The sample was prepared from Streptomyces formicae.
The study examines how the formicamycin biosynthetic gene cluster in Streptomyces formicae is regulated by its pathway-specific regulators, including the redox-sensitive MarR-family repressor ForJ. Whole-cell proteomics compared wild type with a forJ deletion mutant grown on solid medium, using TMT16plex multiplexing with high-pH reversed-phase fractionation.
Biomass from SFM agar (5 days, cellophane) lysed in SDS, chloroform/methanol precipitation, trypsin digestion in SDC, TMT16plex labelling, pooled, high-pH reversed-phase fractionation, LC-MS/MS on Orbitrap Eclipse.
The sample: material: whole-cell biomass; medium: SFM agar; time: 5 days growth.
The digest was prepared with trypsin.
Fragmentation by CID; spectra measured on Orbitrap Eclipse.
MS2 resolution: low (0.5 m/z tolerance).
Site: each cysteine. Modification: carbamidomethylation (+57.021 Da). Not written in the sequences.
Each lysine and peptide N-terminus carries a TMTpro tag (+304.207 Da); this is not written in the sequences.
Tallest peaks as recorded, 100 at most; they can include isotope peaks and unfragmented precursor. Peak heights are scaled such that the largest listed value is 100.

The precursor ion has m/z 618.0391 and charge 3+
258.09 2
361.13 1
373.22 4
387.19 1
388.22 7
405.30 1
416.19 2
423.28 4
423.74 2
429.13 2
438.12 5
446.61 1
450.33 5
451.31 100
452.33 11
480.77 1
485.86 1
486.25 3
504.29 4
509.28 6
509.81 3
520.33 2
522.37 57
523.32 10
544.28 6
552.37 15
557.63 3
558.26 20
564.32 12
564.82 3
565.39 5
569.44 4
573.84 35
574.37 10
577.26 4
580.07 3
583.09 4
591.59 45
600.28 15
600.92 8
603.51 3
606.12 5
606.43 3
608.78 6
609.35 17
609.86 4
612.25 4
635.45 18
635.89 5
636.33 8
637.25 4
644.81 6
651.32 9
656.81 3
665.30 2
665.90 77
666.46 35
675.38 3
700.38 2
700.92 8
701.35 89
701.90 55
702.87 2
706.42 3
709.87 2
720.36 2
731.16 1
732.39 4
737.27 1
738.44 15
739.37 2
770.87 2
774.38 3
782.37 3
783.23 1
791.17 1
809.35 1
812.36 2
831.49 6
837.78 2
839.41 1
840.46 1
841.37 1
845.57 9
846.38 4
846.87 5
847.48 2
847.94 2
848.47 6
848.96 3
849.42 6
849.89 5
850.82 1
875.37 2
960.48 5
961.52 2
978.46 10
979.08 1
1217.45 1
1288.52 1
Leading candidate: SGAVLLDGEALAK
P(correct): 99%
Calculated monoisotopic mass: 1851.0963 Da | Mass error: -0.4 ppm | Bond coverage: 9 of 12 | Protein: ABC-type Fe3+-siderophore transport system, ATPase component (KY5_3633, A0A291QAD3) | Order not shown by the fragments: S1-A3, V4-L5
Ion assignments: 451.31: y(1), 701.35: b(12) 2+, 665.90: b(11) 2+, 522.37: y(2), 573.84: b(9) 2+, 635.45: y(3), 609.35: b(10) 2+, 600.28: b(10)-H2O 2+, 452.33: y(1) iso1, 523.32: y(2) iso1, 845.57: b(6), 509.28: b(8) 2+, 960.48: b(7), 732.39: b(5), 423.28: b(6) 2+, 846.38: b(6) iso1, 706.42: y(4), 520.33: b(3), 961.52: b(7) iso1